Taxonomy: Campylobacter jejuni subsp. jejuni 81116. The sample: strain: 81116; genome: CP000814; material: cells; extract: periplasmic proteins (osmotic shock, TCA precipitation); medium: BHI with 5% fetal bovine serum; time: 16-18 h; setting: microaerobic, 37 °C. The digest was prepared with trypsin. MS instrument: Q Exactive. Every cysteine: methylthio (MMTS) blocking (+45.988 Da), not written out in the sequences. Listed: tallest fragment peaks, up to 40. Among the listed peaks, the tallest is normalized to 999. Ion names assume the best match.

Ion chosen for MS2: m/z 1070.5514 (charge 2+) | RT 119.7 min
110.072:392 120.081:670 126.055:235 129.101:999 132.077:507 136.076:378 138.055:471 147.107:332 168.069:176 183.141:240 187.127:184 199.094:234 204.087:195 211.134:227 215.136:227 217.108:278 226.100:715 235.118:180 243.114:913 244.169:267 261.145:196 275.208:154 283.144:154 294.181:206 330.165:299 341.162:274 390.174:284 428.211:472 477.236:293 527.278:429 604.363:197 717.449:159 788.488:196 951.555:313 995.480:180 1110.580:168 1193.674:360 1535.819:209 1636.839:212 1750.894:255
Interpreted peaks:
m/z 120.08: immonium F
m/z 129.10: y1-18
m/z 136.08: immonium Y
m/z 275.21: y2
m/z 330.17: IES internal
m/z 390.17: b3
m/z 477.24: EIYA internal
m/z 604.36: y5
m/z 717.45: y6
m/z 788.49: y7
m/z 951.56: y8
m/z 1193.67: y10
m/z 1535.82: y13
m/z 1750.89: y15
Potential peptides:
  NQFNTDNLEIYAIESIKK - probable
Modified residues: none | Elemental formula: C95H150N24O32 | Intensity explained: 37% | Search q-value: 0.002 | Order not fixed by the main ion series: N1-F3, N4-T5, D6-L8, E9-I10, E14-I16